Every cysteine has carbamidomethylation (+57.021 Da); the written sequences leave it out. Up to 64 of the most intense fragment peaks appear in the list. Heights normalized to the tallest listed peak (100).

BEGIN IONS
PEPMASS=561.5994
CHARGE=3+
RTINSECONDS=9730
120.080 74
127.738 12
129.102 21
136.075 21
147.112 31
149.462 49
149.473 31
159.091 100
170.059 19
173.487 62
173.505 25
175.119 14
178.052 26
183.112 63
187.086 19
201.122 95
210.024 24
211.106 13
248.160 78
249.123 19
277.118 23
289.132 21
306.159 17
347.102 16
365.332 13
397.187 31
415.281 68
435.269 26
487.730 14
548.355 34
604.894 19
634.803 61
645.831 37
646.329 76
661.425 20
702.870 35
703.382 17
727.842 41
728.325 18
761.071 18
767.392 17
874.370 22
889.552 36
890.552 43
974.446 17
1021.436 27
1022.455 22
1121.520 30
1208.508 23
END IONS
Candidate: EVWFFGLQYQDTK, carrying a sodium ion in place of a proton (+21.982 Da) at an undetermined site (fairly high)
From protein: Moesin (Msn, P26041); Observed mass: 1681.776 Da
Peak assignments:
120.08 immonium F
129.10 y1-H2O
136.08 immonium Y
147.11 y1
159.09 immonium W
201.12 a2
211.11 b2-H2O
248.16 y2
397.19 b3-H2O
487.73 y8²⁺
634.80 y10²⁺
727.84 y11²⁺
974.45 y8
1121.52 y9

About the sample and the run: The sample comes from Mus musculus. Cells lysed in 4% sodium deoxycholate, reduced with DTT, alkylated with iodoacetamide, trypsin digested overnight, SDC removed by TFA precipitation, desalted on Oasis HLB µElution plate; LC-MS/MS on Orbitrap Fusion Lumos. The digestion used trypsin. The fragmentation method was HCD, and the measurements were made on Orbitrap Fusion Lumos.